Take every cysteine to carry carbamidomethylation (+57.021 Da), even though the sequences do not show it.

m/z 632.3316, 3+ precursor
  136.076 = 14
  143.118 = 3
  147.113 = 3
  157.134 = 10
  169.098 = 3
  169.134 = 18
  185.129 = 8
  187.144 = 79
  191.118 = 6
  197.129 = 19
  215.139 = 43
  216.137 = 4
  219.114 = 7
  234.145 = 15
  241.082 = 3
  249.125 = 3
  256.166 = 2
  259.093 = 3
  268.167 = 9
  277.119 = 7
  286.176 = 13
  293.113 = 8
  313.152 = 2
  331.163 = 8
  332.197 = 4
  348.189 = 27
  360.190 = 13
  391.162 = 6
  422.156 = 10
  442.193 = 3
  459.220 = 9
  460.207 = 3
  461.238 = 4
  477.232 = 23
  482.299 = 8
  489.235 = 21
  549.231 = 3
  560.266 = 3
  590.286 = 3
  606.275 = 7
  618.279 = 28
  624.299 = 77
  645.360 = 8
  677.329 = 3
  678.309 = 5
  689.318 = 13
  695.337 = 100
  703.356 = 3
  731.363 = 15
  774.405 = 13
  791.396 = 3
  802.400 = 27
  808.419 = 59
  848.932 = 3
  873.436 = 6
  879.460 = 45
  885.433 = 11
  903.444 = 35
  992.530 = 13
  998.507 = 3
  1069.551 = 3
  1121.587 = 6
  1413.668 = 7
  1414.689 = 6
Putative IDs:
- TLAPVYEELALAFENSK [0.99]
Monoisotopic mass: 1893.9724 Da
Precursor error: +0.3 ppm
Intensity explained: 88%
Cleavages seen: 14 of 16
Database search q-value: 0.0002
Observed mass: 1893.973 Da
Order taken from the database: T1-L2, P4-V5
Assigned peaks:
* 695.337 = y(6)
* 187.144 = a(2)
* 624.299 = y(5)
* 808.419 = y(7)
* 879.460 = y(8)
* 215.139 = b(2)
* 903.444 = b(8)
* 618.279 = internal PVYEE
* 348.189 = y(3)
* 477.232 = y(4)
* 489.235 = internal PVYE
* 197.129 = b(2)-H2O
* 234.145 = y(2)
* 731.363 = internal PVYEEL
* 136.076 = immonium Y
* 774.405 = b(7)
* 360.190 = internal PVY
* 992.530 = y(9)
* 286.176 = b(3)
* 885.433 = b(8)-H2O
* 157.134 = internal LA-CO
* 422.156 = internal YEE
* 268.167 = b(3)-H2O
* 459.220 = y(4)-H2O
* 645.360 = b(6)
* 185.129 = internal LA
* 331.163 = y(3)-NH3
* 293.113 = internal YE
* 482.299 = b(5)
* 219.114 = internal AF
* 277.119 = internal FE
* 391.162 = internal FEN
* 191.118 = internal AF-CO
* 1121.587 = y(10)
* 678.309 = y(6)-NH3
* 332.197 = internal LAF
* 461.238 = internal LAFE
* 216.137 = y(2)-H2O
* 1069.551 = b(10)-H2O
* 460.207 = y(4)-NH3
* 147.113 = y(1)
* 677.329 = y(6)-H2O
* 998.507 = b(9)-H2O
* 169.098 = internal AP
* 791.396 = y(7)-NH3
* 249.125 = internal FE-CO
* 259.093 = internal EE
* 241.082 = internal EE-H2O
* 256.166 = internal ALA

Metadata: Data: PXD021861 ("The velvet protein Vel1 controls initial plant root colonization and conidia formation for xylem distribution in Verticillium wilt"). The sample was prepared from Verticillium dahliae JR2. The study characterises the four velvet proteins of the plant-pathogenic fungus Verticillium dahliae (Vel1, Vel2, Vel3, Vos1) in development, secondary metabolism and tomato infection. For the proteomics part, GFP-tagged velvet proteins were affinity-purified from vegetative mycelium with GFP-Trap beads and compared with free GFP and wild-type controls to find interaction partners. Recorded for this sample: strain: JR2; material: mycelium; medium: potato dextrose medium; time: 72 h growth; extract: GFP-Trap affinity pull-down. Digest: trypsin. The measurements were made on Q Exactive HF. Fragment m/z values are singly charged equivalents where a charge could be assigned, and as recorded otherwise.